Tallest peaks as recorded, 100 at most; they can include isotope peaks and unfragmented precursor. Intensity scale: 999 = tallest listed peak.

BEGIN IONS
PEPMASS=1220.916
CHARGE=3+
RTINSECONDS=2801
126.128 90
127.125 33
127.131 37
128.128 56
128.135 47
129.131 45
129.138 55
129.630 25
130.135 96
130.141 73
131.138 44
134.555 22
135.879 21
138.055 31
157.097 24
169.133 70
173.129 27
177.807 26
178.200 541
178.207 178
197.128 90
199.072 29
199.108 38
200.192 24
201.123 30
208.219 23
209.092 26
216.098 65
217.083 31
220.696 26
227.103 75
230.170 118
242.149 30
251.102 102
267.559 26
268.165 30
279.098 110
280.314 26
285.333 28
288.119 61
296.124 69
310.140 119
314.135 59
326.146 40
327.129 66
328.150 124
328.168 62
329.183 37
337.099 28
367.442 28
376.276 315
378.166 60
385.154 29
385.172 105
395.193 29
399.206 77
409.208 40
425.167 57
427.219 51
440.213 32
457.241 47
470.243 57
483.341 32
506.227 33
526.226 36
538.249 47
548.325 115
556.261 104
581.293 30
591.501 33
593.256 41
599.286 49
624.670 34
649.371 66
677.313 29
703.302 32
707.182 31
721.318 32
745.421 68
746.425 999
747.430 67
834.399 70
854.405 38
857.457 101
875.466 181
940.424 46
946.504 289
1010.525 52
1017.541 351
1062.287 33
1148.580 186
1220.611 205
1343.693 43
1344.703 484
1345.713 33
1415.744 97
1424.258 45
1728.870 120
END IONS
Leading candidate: DYVQSQLQGSEAAPETVEPSEAPVMAAEPTGDK(+229.16)
Match confidence: almost certain, 99%
Formula: C153[13C]4H247N38[15N]O59S | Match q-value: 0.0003 | Protein: Thioredoxin domain-containing protein 5 (Txndc5, Q91W90) | Taxon: Mus musculus | Precursor neutral mass: 3659.726 Da | Order not fixed by the main ion series: D1-Y2, Q8-E18, P19-E21, P23-V24, G31-D32
Annotation:
126.128 → tag reporter
127.125 → tag reporter
127.131 → tag reporter
128.128 → tag reporter
128.135 → tag reporter
129.131 → tag reporter
129.138 → tag reporter
130.135 → tag reporter
130.141 → tag reporter
131.138 → tag reporter
169.133 → PV-CO internal
173.129 → TV-CO internal
197.128 → PV internal
199.072 → SE-H2O internal
199.108 → PT internal
201.123 → TV internal
209.092 → PE-H2O internal
216.098 → QS internal
217.083 → SE internal
227.103 → PE internal
230.170 → intact tag
242.149 → QL internal
251.102 → a2+
268.165 → APV internal
279.098 → b2+
288.119 → SEA internal
296.124 → EPS-H2O internal
310.140 → PET-H2O internal
314.135 → EPS internal
328.150 → PET internal
328.168 → PVM internal
329.183 → SQL internal
376.276 → y1+
378.166 → b3+
385.172 → PSEA internal
399.206 → APVM internal
427.219 → PETV internal
457.241 → QSQL internal
470.243 → PVMAA internal
506.227 → b4+
548.325 → y3+
556.261 → PETVE internal
581.293 → PSEAPV internal
593.256 → b5+
599.286 → PVMAAE internal
649.371 → y4+
703.302 → b6-H2O+
721.318 → b6+
746.425 → y5+
747.430 → y5+ 13C
834.399 → b7+
857.457 → y6-H2O+
875.466 → y6+
946.504 → y7+
1017.541 → y8+
1148.580 → y9+
1344.703 → y11+
1345.713 → y11+ 13C
1415.744 → y12+
1728.870 → y15+

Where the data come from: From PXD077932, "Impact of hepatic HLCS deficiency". The sample analysed here came from Mus musculus. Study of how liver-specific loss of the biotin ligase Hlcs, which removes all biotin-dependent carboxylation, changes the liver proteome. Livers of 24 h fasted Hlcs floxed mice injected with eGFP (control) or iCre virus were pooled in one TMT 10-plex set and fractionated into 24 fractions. Sample conditions: run type: fraction series; material: liver; genotype: Hlcs floxed; time: 24 h fasted; tmt mix: eGFP-injected control and iCre-injected Hlcs liver knockout; fraction: 2. The protein sample was treated with trypsin for digestion. MS2 spectra: HCD, acquired on Orbitrap Fusion Lumos.